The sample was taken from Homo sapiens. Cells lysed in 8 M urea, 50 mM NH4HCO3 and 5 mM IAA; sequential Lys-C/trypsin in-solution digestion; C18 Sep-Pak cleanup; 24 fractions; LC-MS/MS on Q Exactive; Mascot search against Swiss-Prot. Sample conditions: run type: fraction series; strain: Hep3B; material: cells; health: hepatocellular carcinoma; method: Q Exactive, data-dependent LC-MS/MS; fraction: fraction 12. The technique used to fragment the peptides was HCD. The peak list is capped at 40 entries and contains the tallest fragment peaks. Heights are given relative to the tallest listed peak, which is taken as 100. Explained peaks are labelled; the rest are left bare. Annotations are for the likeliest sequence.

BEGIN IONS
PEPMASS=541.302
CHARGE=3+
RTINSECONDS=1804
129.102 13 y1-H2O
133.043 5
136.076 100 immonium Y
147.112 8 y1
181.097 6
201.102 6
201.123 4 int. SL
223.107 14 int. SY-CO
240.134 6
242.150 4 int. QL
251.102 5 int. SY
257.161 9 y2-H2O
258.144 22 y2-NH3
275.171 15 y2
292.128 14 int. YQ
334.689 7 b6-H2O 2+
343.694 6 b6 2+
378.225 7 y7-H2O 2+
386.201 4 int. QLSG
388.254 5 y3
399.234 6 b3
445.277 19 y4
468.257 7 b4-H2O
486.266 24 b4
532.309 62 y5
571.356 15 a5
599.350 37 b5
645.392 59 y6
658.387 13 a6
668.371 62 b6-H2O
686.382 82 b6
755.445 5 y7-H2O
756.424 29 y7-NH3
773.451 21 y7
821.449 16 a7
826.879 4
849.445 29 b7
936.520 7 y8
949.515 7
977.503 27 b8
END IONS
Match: RLESLSYQLSGLQK
Conf.: 99%
Also possible: none in contention
Modifications: none | Share of listed intensity explained: 96% | Bonds covered: 11 of 13 | From protein: Lamin-B2 (LMNB2, Q03252) | Position in protein: 313-326 | Measured neutral mass: 1620.884 Da | Stretches of unproven order: R1-E3